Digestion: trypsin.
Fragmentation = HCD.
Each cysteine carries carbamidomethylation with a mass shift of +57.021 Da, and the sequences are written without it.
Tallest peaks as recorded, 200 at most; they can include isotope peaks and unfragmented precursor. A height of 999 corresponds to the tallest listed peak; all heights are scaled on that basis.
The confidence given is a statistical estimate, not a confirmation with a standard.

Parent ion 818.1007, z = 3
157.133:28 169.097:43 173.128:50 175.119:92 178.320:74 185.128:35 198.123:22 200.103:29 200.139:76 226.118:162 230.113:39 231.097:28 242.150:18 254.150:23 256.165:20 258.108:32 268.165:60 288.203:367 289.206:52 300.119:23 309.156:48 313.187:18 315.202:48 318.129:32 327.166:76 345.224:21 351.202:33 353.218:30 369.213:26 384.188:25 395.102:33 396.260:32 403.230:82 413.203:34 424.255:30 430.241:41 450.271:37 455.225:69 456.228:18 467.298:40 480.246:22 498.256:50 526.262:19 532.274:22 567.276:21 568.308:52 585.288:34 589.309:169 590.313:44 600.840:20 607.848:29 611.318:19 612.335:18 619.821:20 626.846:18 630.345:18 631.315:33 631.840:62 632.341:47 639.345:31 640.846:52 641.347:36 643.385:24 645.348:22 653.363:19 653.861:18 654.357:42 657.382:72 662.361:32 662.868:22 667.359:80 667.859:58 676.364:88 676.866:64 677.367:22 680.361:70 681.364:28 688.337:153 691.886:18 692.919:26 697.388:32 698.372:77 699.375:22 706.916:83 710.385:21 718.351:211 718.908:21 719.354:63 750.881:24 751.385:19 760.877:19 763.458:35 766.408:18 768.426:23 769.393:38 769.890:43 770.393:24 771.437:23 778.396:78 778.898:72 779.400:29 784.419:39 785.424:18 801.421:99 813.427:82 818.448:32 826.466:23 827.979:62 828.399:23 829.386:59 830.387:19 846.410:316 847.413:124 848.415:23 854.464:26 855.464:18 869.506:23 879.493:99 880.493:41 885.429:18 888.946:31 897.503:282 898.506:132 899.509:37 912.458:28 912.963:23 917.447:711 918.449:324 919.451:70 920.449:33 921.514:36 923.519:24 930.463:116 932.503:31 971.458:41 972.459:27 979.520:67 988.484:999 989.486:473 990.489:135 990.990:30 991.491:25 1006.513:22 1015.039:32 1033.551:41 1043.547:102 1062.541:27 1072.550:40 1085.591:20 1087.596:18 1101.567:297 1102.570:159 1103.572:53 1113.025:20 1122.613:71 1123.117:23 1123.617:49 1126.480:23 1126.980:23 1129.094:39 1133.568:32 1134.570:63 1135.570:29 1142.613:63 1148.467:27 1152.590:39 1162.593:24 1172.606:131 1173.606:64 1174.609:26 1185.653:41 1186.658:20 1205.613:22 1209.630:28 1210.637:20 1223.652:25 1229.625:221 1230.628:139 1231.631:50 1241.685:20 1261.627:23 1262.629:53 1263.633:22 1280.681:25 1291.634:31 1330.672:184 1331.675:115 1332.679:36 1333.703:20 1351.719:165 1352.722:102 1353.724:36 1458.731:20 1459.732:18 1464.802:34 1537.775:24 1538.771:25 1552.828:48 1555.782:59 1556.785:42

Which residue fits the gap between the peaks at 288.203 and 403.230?
Taking the difference yields 115.027, in agreement with aspartate (D), residue mass 115.027.

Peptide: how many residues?
Residues: 23.

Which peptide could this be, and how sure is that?
AKPAVTESLPQTGAIAAQEWDIR - 99%

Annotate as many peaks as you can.
internal AI-CO: 157.133
internal PA: 169.097
y1: 175.119
internal AI: 185.128
internal PQ-CO: 198.123
internal AQ: 200.103
b2: 200.139
internal PQ: 226.118
internal QT: 230.113
internal TE: 231.097
internal GAI: 242.150
internal AIA: 256.165
internal QE: 258.108
internal PAV: 268.165
y2: 288.203
y2 isotope: 289.206
internal TES-H2O: 300.119
internal PQT-H2O: 309.156
internal GAIA: 313.187
internal TES: 318.129
internal PQT: 327.166
b4-NH3: 351.202
internal PAVT: 369.213
internal PQTG: 384.188
internal KPAV: 396.260
y3: 403.230
b5-NH3: 450.271
internal PQTGA: 455.225
internal PQTGA isotope: 456.228
b5: 467.298
internal PAVTE: 498.256
internal PQTGAI: 568.308
internal PAVTES: 585.288
y4: 589.309
y4 isotope: 590.313
b12++: 612.335
b13-H2O++: 631.840
b13-H2O++ isotope: 632.341
b13++: 640.846
b13++ isotope: 641.347
b14-H2O++: 667.359
b14-H2O++ isotope: 667.859
b14++: 676.364
b14++ isotope: 676.866
b14++ 2nd isotope: 677.367
b7-NH3: 680.361
b7-NH3 isotope: 681.364
b7: 697.388
y5: 718.351
y5 isotope: 719.354
b8-H2O: 766.408
b16++: 768.426
y14-H2O++: 769.393
y14-NH3++: 769.890
y14-NH3++ isotope: 770.393
y14++: 778.396
y14++ isotope: 778.898
y14++ 2nd isotope: 779.400
b8: 784.419
b8 isotope: 785.424
y6-H2O: 828.399
y6-NH3: 829.386
y6-NH3 isotope: 830.387
y6: 846.410
y6 isotope: 847.413
y6 2nd isotope: 848.415
a9: 869.506
b9-H2O: 879.493
b9-H2O isotope: 880.493
b9: 897.503
b9 isotope: 898.506
b9 2nd isotope: 899.509
y7: 917.447
y7 isotope: 918.449
y7 2nd isotope: 919.451
y7 3rd isotope: 920.449
y8-NH3: 971.458
y8-NH3 isotope: 972.459
y8: 988.484
y8 isotope: 989.486
y8 2nd isotope: 990.489
y8 3rd isotope: 991.491
y9: 1101.567
y9 isotope: 1102.570
y9 2nd isotope: 1103.572
b11: 1122.613
b11 isotope: 1123.617
y10: 1172.606
y10 isotope: 1173.606
y10 2nd isotope: 1174.609
b12: 1223.652
y11: 1229.625
y11 isotope: 1230.628
y11 2nd isotope: 1231.631
b13: 1280.681
y12: 1330.672
y12 isotope: 1331.675
y12 2nd isotope: 1332.679
b14-H2O: 1333.703
b14: 1351.719
b14 isotope: 1352.722
b14 2nd isotope: 1353.724
y13: 1458.731
y13 isotope: 1459.732
b15: 1464.802
y14-H2O: 1537.775
y14-NH3: 1538.771
y14: 1555.782
y14 isotope: 1556.785

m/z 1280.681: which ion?
Ion: b13. m/z: 1280.681. Corresponds to the first 13 residues (AKPAVTESLPQTG), charge 1+.

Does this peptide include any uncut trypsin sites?
No site was missed.